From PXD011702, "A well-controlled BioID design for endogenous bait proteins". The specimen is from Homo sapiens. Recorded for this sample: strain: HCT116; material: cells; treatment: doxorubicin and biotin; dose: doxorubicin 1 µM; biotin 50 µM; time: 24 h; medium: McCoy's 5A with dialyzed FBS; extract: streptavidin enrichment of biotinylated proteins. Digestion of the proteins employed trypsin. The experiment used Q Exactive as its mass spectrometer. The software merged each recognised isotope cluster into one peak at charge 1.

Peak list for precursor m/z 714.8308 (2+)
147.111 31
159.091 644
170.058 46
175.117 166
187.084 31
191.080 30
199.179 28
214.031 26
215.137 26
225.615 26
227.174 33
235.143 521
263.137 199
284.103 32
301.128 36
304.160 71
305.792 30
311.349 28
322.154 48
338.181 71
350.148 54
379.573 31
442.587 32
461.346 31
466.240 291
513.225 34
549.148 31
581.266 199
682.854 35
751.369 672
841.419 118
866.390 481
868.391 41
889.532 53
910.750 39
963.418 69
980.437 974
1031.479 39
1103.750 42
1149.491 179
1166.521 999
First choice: VYWNDGLDQYR
Estimated confidence: 99%
Other candidates: none in contention
Precursor mass error: +0.0 ppm
Matched intensity: 85%
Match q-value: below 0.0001
Organism: Homo sapiens
Peaks accounted for: y1+ at 175.117, y2+ at 338.181, y3+ at 466.240, y4+ at 581.266, y6+ at 751.369, y7+ at 866.390, y8+ at 980.437, y9+ at 1166.521, b2+ at 263.137, b8+ at 963.418, y9-NH3+ at 1149.491, a2+ at 235.143, int WN at 301.128, int YW-CO at 322.154, int YW at 350.148, immonium W at 159.091